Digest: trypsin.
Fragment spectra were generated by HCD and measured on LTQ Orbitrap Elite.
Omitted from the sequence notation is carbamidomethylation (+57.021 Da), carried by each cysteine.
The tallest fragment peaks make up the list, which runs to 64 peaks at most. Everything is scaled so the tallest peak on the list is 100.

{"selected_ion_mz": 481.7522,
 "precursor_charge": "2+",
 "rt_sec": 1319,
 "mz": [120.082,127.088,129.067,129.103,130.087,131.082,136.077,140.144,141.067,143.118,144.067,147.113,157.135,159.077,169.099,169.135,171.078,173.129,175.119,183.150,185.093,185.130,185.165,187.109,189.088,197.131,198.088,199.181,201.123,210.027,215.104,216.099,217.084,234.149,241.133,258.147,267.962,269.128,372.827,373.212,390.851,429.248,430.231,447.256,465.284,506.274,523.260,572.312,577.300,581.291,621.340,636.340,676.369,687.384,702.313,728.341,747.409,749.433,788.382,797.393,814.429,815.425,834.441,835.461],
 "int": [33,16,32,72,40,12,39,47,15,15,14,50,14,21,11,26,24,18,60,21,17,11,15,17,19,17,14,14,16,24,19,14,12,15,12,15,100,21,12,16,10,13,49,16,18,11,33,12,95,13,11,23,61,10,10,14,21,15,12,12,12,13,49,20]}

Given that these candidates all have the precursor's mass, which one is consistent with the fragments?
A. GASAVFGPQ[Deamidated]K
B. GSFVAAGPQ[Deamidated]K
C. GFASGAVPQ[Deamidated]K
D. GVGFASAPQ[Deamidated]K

Which one? A, GASAVFGPQ[Deamidated]K.

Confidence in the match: very likely
Fragment assignments: 147.113 is y1; 373.212 is y3; 430.231 is y4; 577.300 is y5; 676.369 is y6; 747.409 is y7; 834.441 is y8; 129.067 is b2; 216.099 is b3; 129.103 is y1-H2O; 130.087 is y1-NH3; 258.147 is y2-H2O; 198.088 is b3-H2O; 269.128 is b4-H2O; 120.082 is Imm-F